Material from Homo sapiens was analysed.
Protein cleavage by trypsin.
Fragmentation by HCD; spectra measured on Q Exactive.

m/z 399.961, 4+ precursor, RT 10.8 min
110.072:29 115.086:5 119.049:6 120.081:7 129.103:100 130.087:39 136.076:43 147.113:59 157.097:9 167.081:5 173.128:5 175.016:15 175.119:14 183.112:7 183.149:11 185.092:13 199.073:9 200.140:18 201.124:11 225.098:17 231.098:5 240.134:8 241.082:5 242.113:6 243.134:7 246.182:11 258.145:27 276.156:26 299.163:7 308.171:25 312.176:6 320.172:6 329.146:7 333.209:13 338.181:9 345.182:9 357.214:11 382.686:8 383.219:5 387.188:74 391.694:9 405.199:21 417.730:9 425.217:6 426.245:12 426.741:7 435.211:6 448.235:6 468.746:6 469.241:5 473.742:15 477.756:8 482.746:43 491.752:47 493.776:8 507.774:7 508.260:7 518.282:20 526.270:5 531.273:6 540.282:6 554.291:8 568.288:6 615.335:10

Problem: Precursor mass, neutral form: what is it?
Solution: 1595.815 Da, i.e. (m/z − 1.00728) × 4.

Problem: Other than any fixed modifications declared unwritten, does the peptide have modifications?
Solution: No modifications to list.

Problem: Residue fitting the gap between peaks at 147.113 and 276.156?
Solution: The separation is 129.043, consistent with glutamate (E) at residue mass 129.043.

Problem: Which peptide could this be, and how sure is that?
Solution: LSHSTKPSGSPLEEK - 0.99

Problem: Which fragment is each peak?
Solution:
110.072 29 immonium H
115.086 5 unknown
119.049 6 unknown
120.081 7 unknown
129.103 100 y1-H2O
130.087 39 y1-NH3
136.076 43 unknown
147.113 59 y1
157.097 9 internal PS-CO
167.081 5 internal PS-H2O
173.128 5 a2
175.016 15 unknown
175.119 14 unknown
183.112 7 b2-H2O
183.149 11 unknown
185.092 13 internal PS
199.073 9 unknown
200.140 18 unknown
201.124 11 b2
225.098 17 internal SH
231.098 5 unknown
240.134 8 unknown
241.082 5 unknown
242.113 6 internal PSG
243.134 7 internal LE
246.182 11 unknown
258.145 27 y2-H2O
276.156 26 y2
299.163 7 b9+++
308.171 25 y5++
312.176 6 unknown
320.172 6 b3-H2O
329.146 7 internal PSGS
333.209 13 unknown
338.181 9 b3
345.182 9 unknown
357.214 11 unknown
382.686 8 unknown
383.219 5 unknown
387.188 74 y3-H2O
391.694 9 unknown
405.199 21 y3
417.730 9 unknown
425.217 6 b4
426.245 12 unknown
426.741 7 unknown
435.211 6 unknown
448.235 6 b9++
468.746 6 unknown
469.241 5 unknown
473.742 15 unknown
477.756 8 unknown
482.746 43 b10-H2O++
491.752 47 b10++
493.776 8 unknown
507.774 7 unknown
508.260 7 unknown
518.282 20 y4
526.270 5 unknown
531.273 6 b11-H2O++
540.282 6 b11++
554.291 8 unknown
568.288 6 unknown
615.335 10 y5